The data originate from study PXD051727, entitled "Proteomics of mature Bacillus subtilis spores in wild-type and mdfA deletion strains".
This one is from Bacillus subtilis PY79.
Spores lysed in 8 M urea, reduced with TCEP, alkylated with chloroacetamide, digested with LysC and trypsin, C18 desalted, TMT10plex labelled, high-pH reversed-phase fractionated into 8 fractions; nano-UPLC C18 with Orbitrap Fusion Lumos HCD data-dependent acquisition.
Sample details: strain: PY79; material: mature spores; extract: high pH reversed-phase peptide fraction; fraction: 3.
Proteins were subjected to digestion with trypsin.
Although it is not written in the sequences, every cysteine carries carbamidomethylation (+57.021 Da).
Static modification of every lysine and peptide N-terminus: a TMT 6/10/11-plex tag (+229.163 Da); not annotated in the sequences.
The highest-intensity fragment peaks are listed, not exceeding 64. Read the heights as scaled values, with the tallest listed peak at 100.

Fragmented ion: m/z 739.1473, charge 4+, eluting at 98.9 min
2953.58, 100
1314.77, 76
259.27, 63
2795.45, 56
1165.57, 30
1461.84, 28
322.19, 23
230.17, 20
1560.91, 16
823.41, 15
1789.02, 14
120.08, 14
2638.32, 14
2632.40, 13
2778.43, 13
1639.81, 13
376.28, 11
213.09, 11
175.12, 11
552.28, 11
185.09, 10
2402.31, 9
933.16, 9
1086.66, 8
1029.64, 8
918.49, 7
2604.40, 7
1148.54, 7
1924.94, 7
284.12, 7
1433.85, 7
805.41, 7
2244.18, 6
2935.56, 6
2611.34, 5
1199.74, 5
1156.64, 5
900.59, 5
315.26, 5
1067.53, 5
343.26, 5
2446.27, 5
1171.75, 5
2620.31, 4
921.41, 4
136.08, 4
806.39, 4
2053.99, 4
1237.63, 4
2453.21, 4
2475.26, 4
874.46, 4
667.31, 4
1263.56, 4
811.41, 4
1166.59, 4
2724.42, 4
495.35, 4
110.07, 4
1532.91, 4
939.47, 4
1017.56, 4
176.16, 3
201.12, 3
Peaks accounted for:
175.12	y1 +R
322.19	y2 +F
552.28	y4 +TE
667.31	y5 +D
823.41	y6 +R
1165.57	y9 +NLD
1639.81	y13
1924.94	y16 +GLD
2053.99	y17 +E
2611.34	y20 +AKE
343.26	b1 +L
900.59	b4 +AKE
1029.64	b5 +E
1086.66	b6 +G
1199.74	b7 +L
1314.77	b8 +D
1461.84	b9 +F
1560.91	b10 +V
1789.02	b12 +LD
2402.31	b17
2632.40	b19 +TE
806.39	y6-NH3
921.41	y7-NH3
1148.54	y9-NH3
1263.56	y10-NH3
811.41	y13-H2O²⁺
315.26	a1
1171.75	a7
1433.85	a9
1532.91	a10
2604.40	a19
2953.58	precursor
120.08	immonium F
230.17	whole tag
Possible identities:
#1 LAKEEGLDFVLDNLDRDTEFR	99%
Molecular formula: C125[13C]8H211N31[15N]2O42; Calculated monoisotopic mass: 2952.5598 Da; Precursor mass error: +0.1 ppm; Share of listed intensity explained: 63%; Bond coverage: 14 of 20; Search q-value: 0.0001; Order not fixed by the main ion series: A2-E4, L11-D12, N13-D15, T18-E19